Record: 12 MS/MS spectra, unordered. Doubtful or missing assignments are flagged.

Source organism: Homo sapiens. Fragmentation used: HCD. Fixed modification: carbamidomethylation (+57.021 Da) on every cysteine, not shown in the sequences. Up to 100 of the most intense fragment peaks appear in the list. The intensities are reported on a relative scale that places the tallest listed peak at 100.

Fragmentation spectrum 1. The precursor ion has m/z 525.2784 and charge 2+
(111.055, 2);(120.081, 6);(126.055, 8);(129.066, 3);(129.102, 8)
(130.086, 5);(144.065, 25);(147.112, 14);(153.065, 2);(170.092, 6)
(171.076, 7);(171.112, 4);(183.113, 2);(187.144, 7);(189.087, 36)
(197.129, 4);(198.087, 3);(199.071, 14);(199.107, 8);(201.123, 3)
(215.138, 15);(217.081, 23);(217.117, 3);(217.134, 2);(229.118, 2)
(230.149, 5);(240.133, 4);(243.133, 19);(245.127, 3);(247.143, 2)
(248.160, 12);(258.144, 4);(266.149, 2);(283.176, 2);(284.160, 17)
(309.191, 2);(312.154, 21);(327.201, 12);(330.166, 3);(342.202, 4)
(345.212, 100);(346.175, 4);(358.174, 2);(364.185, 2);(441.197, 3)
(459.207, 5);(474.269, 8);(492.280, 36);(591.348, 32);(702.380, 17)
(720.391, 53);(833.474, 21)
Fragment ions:
imm F 120.081
y1-H2O 129.102
y1-NH3 130.086
y1 147.112
internal-PT-CO 171.112
internal-TI-CO 187.144
a2 189.087
internal-TI-H2O 197.129
b2-H2O 199.071
internal-PT 199.107
internal-EV-CO 201.123
internal-TI 215.138
b2 217.081
internal-FP-CO 217.134
internal-EV 229.118
y2-H2O 230.149
internal-IE 243.133
internal-FP 245.127
internal-VF 247.143
y2 248.160
b3-H2O 312.154
y3-H2O 327.201
b3 330.166
internal-IEV 342.202
y3 345.212
internal-FPT 346.175
b4-H2O 441.197
b4 459.207
y4-H2O 474.269
y4 492.280
y5 591.348
y6-H2O 702.380
y6 720.391
y7 833.474
Match: DTIEVFPTK, probability 99%
Modified residues: none; Mass error: -1.7 ppm; Share of listed intensity explained: 84%; Backbone bonds with an ion: 7 of 8; Order not shown by the fragments: D1-T2

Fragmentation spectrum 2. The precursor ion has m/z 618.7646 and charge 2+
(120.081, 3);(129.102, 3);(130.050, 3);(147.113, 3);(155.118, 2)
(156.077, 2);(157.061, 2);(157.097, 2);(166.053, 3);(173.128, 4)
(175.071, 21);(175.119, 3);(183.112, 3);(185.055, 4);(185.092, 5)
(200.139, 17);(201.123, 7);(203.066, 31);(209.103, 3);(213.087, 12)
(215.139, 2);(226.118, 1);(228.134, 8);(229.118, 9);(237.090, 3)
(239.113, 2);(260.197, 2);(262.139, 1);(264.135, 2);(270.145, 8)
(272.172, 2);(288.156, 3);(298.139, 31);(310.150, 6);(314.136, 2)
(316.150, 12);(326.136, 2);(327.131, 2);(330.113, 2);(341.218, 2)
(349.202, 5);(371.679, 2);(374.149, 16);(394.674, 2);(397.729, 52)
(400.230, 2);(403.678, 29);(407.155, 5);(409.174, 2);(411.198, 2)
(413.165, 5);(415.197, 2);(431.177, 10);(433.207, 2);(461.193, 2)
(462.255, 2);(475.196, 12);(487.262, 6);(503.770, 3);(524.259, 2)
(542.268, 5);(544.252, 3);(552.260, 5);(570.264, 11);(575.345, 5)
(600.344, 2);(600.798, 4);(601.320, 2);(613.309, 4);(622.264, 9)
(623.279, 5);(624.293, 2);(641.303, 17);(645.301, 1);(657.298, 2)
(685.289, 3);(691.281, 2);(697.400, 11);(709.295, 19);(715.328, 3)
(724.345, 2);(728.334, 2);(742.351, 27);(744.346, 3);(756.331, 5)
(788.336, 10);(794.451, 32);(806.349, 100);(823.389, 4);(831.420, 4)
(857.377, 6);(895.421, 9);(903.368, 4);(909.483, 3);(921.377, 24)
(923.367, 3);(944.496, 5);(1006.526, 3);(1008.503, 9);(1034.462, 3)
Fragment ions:
imm F 120.081
internal-PS-CO 157.097
y1 166.053
internal-SL-CO 173.128
a2 175.071
internal-SL-H2O 183.112
b2-H2O 185.055
internal-PS 185.092
internal-SL 201.123
b2 203.066
internal-HA 209.103
internal-DP 213.087
internal-LD 229.118
y2 237.090
internal-TH 239.113
a3 288.156
b3-H2O 298.139
y3-CH4SO 310.150
b3 316.150
y7-CH4SO^2+ 371.679
y3 374.149
y7-H2O^2+ 394.674
y7^2+ 403.678
y4-CH4SO 411.198
b4-H2O 413.165
b4 431.177
internal-PSFT 433.207
y8^2+ 461.193
y4 475.196
internal-PSFTH 570.264
y5 622.264
internal-PSFTHA 641.303
y6-CH4SO 645.301
y6-H2O 691.281
y6 709.295
y7-CH4SO 742.351
y7-H2O 788.336
y7 806.349
y8-CH4SO 857.377
y8-H2O 903.368
y8 921.377
y9 1034.462
Match: DSLDPSFTHAM[+15.9949], probability 99%
Modified residues: oxidation on M11; Mass error: +1.4 ppm; Share of listed intensity explained: 62%; Backbone bonds with an ion: 9 of 10; Order not shown by the fragments: D1-S2

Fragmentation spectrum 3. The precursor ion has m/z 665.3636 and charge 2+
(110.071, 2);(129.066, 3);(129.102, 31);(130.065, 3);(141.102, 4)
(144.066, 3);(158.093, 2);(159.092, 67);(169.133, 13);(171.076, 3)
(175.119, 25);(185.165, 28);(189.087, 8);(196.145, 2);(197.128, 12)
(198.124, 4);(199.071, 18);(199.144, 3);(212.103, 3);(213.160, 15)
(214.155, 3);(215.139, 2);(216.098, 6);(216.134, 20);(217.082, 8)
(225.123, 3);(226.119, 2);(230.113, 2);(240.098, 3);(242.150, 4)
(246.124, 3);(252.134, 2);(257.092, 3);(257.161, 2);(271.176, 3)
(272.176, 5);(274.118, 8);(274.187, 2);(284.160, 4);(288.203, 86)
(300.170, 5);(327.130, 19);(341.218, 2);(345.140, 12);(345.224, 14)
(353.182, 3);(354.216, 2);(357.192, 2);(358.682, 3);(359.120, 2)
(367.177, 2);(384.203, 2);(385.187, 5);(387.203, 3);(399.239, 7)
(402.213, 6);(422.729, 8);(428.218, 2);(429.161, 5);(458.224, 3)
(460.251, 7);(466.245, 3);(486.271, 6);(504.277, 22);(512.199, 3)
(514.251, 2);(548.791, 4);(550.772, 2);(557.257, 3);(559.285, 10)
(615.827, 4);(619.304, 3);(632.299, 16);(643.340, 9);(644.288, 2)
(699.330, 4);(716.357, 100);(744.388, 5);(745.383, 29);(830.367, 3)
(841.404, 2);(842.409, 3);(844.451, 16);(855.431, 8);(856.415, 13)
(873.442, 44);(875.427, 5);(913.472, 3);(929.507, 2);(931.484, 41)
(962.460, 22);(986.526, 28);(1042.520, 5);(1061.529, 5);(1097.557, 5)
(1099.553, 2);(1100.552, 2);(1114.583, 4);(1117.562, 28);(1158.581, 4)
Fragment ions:
y1-NH3 158.093
imm W 159.092
y1 175.119
a2 185.165
internal-DT-CO 189.087
internal-SK-H2O 198.124
internal-DT-H2O 199.071
b2 213.160
internal-SK 216.134
internal-DT 217.082
internal-WS-CO 246.124
y2-NH3 271.176
internal-LW-CO 272.176
internal-WS 274.118
y2 288.203
internal-LW 300.170
y6^2+ 358.682
internal-WSK-H2O 384.203
internal-LWS 387.203
b3 399.239
internal-WSK 402.213
y7^2+ 422.729
internal-PDTD 429.161
y8^2+ 466.245
b4 486.271
y4 504.277
y9-NH3^2+ 550.772
y9^2+ 559.285
y10^2+ 615.827
y5 619.304
y6-NH3 699.330
y6 716.357
y7 844.451
y8-H2O 913.472
y8 931.484
b9 1042.520
y9-H2O 1099.553
y9-H2O iso1 1100.552
y9 1117.562
Match: VLWSKPDTDLR, probability 99%
Modified residues: none; Mass error: +2.9 ppm; Share of listed intensity explained: 59%; Backbone bonds with an ion: 9 of 10; Order not shown by the fragments: T8-D9

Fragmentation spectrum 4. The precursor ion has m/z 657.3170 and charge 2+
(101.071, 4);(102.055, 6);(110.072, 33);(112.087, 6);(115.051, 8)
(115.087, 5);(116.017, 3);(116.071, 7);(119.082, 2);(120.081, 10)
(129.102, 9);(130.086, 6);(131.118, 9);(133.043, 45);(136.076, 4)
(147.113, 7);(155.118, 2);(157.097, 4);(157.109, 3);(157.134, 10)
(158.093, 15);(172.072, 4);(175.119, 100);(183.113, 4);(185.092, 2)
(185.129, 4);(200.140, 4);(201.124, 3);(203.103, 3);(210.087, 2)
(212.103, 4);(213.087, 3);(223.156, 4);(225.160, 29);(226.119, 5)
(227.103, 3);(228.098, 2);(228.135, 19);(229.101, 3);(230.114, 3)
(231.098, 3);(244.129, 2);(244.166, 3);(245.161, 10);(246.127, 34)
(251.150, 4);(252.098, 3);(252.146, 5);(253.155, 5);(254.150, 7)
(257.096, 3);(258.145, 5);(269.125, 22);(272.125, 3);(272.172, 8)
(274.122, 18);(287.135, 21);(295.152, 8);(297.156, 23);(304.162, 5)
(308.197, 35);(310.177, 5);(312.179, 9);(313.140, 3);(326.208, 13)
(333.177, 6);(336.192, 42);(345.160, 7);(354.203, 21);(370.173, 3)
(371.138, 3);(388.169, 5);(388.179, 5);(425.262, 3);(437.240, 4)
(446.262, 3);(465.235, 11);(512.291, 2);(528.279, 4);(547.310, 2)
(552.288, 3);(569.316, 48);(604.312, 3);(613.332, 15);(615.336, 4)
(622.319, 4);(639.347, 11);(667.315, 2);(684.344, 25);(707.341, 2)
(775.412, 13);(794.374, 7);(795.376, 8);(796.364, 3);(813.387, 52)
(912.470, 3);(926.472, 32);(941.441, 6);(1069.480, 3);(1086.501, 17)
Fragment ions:
imm E 102.055
imm H 110.072
imm R-NH3 112.087
b1 115.051
imm C(cam) 133.043
y1-H2O 157.109
y1-NH3 158.093
y1 175.119
a2 200.140
b2 228.135
internal-GSI 258.145
y2-NH3 295.152
y2 312.179
b3 388.169
y3 425.262
y4 512.291
y5-NH3 552.288
y5 569.316
y6-NH3 667.315
y6 684.344
y7-H2O 795.376
y7-NH3 796.364
y7 813.387
y8 926.472
y9-NH3 1069.480
y9 1086.501
Match: [+43.0058]-ALCIEDGSIHR, probability 99%
Modified residues: carbamylation on the N-terminus; Mass error: +0.0 ppm; Share of listed intensity explained: 45%; Backbone bonds with an ion: 10 of 10; Order not shown by the fragments: none

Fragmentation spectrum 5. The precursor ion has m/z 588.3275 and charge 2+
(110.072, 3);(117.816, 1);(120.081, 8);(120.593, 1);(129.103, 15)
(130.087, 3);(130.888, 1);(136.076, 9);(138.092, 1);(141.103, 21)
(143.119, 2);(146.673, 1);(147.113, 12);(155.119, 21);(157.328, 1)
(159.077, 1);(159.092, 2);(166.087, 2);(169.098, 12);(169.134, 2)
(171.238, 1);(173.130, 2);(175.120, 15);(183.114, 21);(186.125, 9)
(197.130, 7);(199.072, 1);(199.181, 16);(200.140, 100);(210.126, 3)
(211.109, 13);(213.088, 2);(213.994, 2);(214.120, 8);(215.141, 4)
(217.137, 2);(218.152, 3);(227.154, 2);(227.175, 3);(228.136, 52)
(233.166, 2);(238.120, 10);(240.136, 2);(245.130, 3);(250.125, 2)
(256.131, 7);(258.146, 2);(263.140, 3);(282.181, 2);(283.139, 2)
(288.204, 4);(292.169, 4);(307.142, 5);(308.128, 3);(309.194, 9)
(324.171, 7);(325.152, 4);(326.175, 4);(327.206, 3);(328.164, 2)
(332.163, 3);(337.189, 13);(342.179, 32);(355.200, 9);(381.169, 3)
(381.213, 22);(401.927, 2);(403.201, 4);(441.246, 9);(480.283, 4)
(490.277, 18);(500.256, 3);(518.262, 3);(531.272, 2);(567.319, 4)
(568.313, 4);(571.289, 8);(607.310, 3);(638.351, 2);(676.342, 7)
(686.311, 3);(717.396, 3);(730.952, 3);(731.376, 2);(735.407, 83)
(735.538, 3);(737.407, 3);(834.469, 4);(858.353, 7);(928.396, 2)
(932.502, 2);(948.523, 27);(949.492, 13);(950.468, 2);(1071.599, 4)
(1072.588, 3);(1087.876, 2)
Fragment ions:
y1-H2O 129.103
y1-NH3 130.087
imm Y 136.076
internal-PA-CO 141.103
y1 147.113
internal-AS 159.077
internal-PA 169.098
internal-VP-CO 169.134
internal-NV-CO 186.125
internal-VP 197.130
a2 200.140
b2-H2O 210.126
b2-NH3 211.109
internal-NV 214.120
y2 218.152
b2 228.136
internal-PAS-H2O 238.120
internal-ASV-H2O 240.136
internal-PAS 256.131
internal-ASV 258.146
internal-VY 263.140
b3-H2O 324.171
b3-NH3 325.152
internal-INV 327.206
b3 342.179
internal-VPAS 355.200
y3 381.213
b4 441.246
y4 480.283
internal-PASVY 518.262
y5 567.319
y6 638.351
y7-H2O 717.396
y7 735.407
y8 834.469
y9 948.523
Match: NINVPASVYAK, probability 99%
Modified residues: none; Mass error: +4.9 ppm; Share of listed intensity explained: 65%; Backbone bonds with an ion: 9 of 10; Order not shown by the fragments: N1-I2

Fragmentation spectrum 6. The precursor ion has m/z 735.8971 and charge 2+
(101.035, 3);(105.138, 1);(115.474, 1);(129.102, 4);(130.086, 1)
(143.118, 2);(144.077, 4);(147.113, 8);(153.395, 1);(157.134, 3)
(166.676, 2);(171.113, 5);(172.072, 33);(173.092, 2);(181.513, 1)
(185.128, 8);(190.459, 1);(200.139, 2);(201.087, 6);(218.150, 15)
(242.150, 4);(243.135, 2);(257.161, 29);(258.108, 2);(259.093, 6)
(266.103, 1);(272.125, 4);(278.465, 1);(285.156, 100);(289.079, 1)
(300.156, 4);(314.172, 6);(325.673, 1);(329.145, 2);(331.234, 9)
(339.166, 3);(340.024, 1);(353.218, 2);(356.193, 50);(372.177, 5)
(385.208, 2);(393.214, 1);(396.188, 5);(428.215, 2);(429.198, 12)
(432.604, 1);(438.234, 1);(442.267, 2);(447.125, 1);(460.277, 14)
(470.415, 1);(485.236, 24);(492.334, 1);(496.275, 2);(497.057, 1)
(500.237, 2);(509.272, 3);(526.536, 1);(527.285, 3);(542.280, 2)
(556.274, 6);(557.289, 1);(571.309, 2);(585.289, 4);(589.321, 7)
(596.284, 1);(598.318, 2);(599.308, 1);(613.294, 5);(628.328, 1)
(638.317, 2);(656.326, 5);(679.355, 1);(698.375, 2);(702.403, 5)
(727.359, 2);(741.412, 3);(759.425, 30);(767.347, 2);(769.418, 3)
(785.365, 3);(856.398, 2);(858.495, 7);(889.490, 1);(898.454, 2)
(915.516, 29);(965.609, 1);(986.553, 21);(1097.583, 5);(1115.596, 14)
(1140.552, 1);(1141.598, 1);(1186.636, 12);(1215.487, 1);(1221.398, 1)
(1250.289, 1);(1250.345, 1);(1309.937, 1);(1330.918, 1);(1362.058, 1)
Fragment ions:
b1 101.035
y1-H2O 129.102
y1-NH3 130.086
internal-GL-CO 143.118
a2 144.077
y1 147.113
internal-AL-CO 157.134
internal-GL 171.113
b2 172.072
internal-AE-CO 173.092
internal-AL 185.128
y2-H2O 200.139
internal-AE 201.087
y2 218.150
internal-LE 243.135
a3 257.161
internal-EAG 258.108
internal-EE 259.093
internal-AEA 272.125
b3 285.156
internal-GLE 300.156
internal-LAE 314.172
internal-AEAG 329.145
y3 331.234
b4 356.193
internal-LEE 372.177
internal-ALAE 385.208
internal-GLEE 429.198
y4-H2O 442.267
y4 460.277
b5 485.236
b6 556.274
y5-H2O 571.309
y5 589.321
b7 613.294
y6 702.403
y7-H2O 741.412
y7 759.425
y8 858.495
y9 915.516
y10 986.553
y11-H2O 1097.583
y11 1115.596
b12 1140.552
y12 1186.636
Match: [+43.0058]-GALAEAGVGLEEIAK, probability 99%
Modified residues: carbamylation on the N-terminus; Mass error: +4.8 ppm; Share of listed intensity explained: 84%; Backbone bonds with an ion: 14 of 14; Order not shown by the fragments: none

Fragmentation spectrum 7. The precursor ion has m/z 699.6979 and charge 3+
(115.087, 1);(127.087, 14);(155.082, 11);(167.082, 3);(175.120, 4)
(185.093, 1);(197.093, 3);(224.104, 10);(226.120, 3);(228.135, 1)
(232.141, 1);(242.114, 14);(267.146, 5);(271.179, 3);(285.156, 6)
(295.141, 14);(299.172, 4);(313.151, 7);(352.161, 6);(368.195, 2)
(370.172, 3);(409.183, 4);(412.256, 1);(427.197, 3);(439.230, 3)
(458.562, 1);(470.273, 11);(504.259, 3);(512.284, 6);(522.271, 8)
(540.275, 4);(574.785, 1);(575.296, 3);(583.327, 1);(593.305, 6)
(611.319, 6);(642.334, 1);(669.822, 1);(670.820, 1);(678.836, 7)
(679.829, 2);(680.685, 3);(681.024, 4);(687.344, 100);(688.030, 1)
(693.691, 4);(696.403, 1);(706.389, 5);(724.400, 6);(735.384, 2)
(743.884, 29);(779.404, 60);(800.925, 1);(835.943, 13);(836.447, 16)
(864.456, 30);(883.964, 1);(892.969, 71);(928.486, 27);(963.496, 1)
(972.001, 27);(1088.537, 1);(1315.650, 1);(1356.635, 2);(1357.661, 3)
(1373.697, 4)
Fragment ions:
a2 127.087
b2 155.082
internal-PS-H2O 167.082
y1 175.120
internal-PS 185.093
b3-H2O 224.104
internal-PQ 226.120
internal-GGL 228.135
b3 242.114
a4 285.156
b4-H2O 295.141
internal-AGGL 299.172
b4 313.151
b5-H2O 352.161
b5 370.172
b6-H2O 409.183
b6 427.197
y4 470.273
a7 512.284
b7-H2O 522.271
b7 540.275
y11^2+ 574.785
b8-H2O 593.305
b8 611.319
y13-NH3^2+ 678.836
y21^3+ 680.685
y21^3+ iso1 681.024
y13^2+ 687.344
parent-H2O^3+ 693.691
a9 696.403
b9-H2O 706.389
b9 724.400
y14^2+ 743.884
y15^2+ 779.404
y16^2+ 835.943
y16^2+ iso1 836.447
y17^2+ 864.456
y18-H2O^2+ 883.964
y18^2+ 892.969
y19^2+ 928.486
y20-NH3^2+ 963.496
y20^2+ 972.001
Match: GPSAGGLAIPQSSSSSSRPPTR, probability 99%
Modified residues: none; Mass error: +5.2 ppm; Share of listed intensity explained: 92%; Backbone bonds with an ion: 12 of 21; Order not shown by the fragments: P10-Q11, S12-R18, P19-T21

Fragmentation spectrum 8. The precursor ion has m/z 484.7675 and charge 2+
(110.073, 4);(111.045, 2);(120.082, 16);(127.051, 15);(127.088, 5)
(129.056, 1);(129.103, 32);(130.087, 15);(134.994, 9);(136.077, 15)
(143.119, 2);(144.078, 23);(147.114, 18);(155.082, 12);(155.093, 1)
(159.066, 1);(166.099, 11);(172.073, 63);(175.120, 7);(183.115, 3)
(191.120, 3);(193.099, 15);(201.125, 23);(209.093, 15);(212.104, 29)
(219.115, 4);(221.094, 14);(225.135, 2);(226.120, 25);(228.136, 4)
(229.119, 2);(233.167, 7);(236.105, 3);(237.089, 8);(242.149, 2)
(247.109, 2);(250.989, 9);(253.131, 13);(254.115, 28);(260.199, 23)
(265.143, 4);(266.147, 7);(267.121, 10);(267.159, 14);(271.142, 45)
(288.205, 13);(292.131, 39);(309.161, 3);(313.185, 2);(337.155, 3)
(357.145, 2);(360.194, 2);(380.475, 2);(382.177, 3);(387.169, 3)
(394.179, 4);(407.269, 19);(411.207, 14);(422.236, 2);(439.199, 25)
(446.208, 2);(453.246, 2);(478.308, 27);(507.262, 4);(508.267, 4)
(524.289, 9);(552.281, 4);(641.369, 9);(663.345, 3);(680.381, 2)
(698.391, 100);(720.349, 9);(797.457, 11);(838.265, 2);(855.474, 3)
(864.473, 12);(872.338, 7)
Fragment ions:
imm F 120.082
y1-H2O 129.103
y1-NH3 130.087
imm Y 136.077
a2 144.078
y1 147.114
b2 172.073
internal-AF-CO 191.120
internal-GY-CO 193.099
internal-AF 219.115
internal-GY 221.094
b3-H2O 253.131
b3-NH3 254.115
y2 260.199
b3 271.142
internal-GYA 292.131
internal-YAF 382.177
y3 407.269
internal-GYAF 439.199
y4 478.308
y5 641.369
y6 698.391
y7 797.457
Match: NGVGYAFIK, probability 99%
Modified residues: none; Mass error: +8.0 ppm; Share of listed intensity explained: 61%; Backbone bonds with an ion: 7 of 8; Order not shown by the fragments: N1-G2

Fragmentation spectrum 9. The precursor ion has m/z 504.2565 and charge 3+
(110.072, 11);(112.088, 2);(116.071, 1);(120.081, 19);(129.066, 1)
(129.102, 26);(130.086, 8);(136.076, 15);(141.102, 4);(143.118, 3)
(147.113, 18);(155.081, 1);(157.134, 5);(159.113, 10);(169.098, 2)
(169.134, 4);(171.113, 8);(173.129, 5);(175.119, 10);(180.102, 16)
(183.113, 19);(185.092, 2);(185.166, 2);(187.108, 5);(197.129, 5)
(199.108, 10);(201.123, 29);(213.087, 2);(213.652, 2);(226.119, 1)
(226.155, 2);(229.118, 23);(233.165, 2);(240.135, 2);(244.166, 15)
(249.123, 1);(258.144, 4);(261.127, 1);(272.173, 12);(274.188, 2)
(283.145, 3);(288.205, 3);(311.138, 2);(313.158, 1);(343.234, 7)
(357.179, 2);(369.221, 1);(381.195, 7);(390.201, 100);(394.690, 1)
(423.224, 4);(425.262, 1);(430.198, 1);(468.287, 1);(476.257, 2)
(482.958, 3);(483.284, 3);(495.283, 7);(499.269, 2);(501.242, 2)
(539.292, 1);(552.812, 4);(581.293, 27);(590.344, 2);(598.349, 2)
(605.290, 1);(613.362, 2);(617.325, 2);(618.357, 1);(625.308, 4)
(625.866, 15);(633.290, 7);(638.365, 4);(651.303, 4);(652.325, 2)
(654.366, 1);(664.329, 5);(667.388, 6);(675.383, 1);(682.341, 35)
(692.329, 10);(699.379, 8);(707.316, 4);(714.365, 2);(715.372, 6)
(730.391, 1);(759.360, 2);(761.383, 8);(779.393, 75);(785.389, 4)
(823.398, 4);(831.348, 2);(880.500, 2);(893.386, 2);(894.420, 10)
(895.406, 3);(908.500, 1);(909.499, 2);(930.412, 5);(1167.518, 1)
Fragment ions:
imm R-NH3 112.088
imm F 120.081
y1-H2O 129.102
y1-NH3 130.086
y1 147.113
internal-PT-CO 171.113
internal-DP-CO 185.092
internal-PT 199.108
internal-LD-CO 201.123
internal-DP 213.087
internal-LD 229.118
internal-TF 249.123
y2-H2O 258.144
internal-PTGT 357.179
y7-H2O^2+ 381.195
y7^2+ 390.201
y3 423.224
y5 581.293
internal-PTGTFE 633.290
y6-H2O 664.329
y6 682.341
y7-H2O 761.383
y7 779.393
y8 894.420
Match: [+42.0106]-AFSRLDPTGTFEK, probability 99%
Modified residues: acetylation on the N-terminus; Mass error: +0.9 ppm; Share of listed intensity explained: 58%; Backbone bonds with an ion: 6 of 12; Order not shown by the fragments: A1-L5, G9-T10, F11-E12

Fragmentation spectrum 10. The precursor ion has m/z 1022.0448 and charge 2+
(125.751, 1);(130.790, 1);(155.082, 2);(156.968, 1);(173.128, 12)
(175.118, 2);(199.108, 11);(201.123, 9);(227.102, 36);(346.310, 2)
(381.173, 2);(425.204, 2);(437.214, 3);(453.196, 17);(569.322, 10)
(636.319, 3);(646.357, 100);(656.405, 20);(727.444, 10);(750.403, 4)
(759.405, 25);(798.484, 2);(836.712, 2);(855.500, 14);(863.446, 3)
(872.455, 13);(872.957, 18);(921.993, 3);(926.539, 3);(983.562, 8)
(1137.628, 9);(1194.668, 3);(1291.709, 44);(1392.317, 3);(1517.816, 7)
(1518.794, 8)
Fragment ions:
internal-PG 155.082
a2 173.128
y1 175.118
internal-PE-CO 199.108
b2 201.123
internal-PE 227.102
internal-PEPG 381.173
internal-PGPGGA 437.214
internal-PEPE 453.196
y13^2+ 569.322
y15^2+ 646.357
y6 656.405
y7 727.444
y17-H2O^2+ 750.403
y17^2+ 759.405
y8 798.484
y9 855.500
y19-H2O^2+ 863.446
y19^2+ 872.455
y19^2+ iso1 872.957
y20^2+ 921.993
y10 926.539
y11 983.562
y13 1137.628
y14 1194.668
y15 1291.709
y17 1517.816
Match: SLVPEPEPGPGGAGAAPLGTLR, probability 99%
Modified residues: none; Mass error: -2.3 ppm; Share of listed intensity explained: 94%; Backbone bonds with an ion: 13 of 21; Order not shown by the fragments: S1-L2, P4-E5, P6-E7, P10-G11, P17-L21

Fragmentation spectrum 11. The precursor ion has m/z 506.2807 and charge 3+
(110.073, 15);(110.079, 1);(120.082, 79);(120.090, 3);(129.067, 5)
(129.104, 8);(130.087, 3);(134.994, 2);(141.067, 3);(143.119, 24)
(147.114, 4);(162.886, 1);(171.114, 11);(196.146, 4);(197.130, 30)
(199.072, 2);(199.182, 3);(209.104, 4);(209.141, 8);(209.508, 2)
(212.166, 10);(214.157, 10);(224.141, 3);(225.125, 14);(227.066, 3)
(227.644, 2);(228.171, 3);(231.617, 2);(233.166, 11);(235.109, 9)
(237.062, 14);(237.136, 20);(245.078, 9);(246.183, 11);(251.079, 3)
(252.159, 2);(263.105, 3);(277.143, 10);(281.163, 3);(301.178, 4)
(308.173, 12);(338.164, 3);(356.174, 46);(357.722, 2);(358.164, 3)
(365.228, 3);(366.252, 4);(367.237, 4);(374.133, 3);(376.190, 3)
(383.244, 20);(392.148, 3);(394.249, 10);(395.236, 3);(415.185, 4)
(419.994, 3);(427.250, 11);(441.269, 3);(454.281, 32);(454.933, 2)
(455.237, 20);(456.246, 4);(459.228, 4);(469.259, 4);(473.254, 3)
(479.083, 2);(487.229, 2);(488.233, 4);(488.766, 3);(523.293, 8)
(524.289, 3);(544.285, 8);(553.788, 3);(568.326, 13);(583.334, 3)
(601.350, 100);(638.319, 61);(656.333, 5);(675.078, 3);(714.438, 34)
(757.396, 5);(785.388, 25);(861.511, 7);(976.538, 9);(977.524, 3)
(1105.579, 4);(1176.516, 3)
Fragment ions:
imm H 110.073
imm F 120.082
y1-H2O 129.104
y1-NH3 130.087
internal-LG-CO 143.119
y1 147.114
internal-LG 171.114
internal-AH 209.104
internal-HV-CO 209.141
a2 214.157
b2-H2O 224.141
b2-NH3 225.125
internal-ED-H2O 227.066
y4^2+ 227.644
y2-H2O 228.171
internal-DF-CO 235.109
internal-HV 237.136
internal-ED 245.078
y2 246.183
internal-DF 263.105
b3-H2O 281.163
y5^2+ 301.178
internal-AHV 308.173
internal-FAH 356.174
y6^2+ 357.722
internal-LED 358.164
internal-DFI 376.190
y3 383.244
internal-EDF 392.148
b4-H2O 394.249
b4-NH3 395.236
internal-GLED 415.185
y4 454.281
internal-IFAH 469.259
y8^2+ 488.766
b5-H2O 523.293
y9-H2O^2+ 544.285
y5 601.350
b6-H2O 638.319
b6 656.333
y6 714.438
b7-H2O 785.388
y7 861.511
y8 976.538
y9 1105.579
Match: QLGLEDFIFAHVK, probability 50%; or QIGLEDFIFAHVK, probability 50%

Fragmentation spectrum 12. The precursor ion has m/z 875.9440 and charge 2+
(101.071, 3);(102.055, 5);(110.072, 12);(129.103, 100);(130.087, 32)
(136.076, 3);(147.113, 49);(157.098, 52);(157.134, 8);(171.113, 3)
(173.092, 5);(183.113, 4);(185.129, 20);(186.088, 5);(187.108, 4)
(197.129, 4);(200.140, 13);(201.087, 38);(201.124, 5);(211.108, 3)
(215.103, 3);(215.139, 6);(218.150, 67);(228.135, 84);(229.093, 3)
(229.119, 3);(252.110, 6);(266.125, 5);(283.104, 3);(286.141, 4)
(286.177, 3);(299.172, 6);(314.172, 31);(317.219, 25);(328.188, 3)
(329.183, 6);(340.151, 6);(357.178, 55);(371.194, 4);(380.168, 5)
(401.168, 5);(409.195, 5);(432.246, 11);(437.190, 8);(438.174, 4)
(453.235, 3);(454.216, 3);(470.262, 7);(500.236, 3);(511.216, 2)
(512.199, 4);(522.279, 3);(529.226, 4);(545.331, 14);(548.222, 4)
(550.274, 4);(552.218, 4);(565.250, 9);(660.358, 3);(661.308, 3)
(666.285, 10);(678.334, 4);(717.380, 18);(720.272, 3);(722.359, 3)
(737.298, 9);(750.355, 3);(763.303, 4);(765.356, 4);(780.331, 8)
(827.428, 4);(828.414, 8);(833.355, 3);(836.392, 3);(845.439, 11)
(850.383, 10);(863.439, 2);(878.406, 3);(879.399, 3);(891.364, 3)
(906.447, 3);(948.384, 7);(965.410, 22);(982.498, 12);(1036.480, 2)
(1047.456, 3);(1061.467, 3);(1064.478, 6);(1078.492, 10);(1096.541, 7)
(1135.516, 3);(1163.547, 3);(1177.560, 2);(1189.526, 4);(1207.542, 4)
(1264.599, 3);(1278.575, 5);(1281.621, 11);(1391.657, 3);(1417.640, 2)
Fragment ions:
imm Q 101.071
imm E 102.055
imm H 110.072
a1 129.103
y1-NH3 130.087
y1 147.113
b1 157.098
internal-IG 171.113
internal-AE-CO 173.092
internal-GQ 186.088
internal-DV-CO 187.108
a2 200.140
internal-AE 201.087
y2-NH3 201.124
internal-DV 215.103
y2 218.150
b2 228.135
internal-DL 229.119
internal-NH 252.110
internal-HQ 266.125
internal-GDL 286.141
internal-IGQ 299.172
internal-AEI 314.172
y3 317.219
internal-LDV 328.188
a3 329.183
b3 357.178
internal-AEIG 371.194
internal-QNH 380.168
internal-GDLD 401.168
y4 432.246
internal-GQNH 437.190
internal-HQGD 438.174
b4 470.262
y5 545.331
y6 660.358
y7 717.380
y8-H2O 827.428
y8-NH3 828.414
y8 845.439
b8 906.447
y9 982.498
y10 1096.541
b11-NH3 1189.526
y12-NH3 1264.599
y12 1281.621
b13-NH3 1417.640
Match: [+43.0058]-IAEIGQNHQGDLDVAK, probability 99%
Modified residues: carbamylation on the N-terminus; Mass error: +5.1 ppm; Share of listed intensity explained: 75%; Backbone bonds with an ion: 14 of 15; Order not shown by the fragments: G5-Q6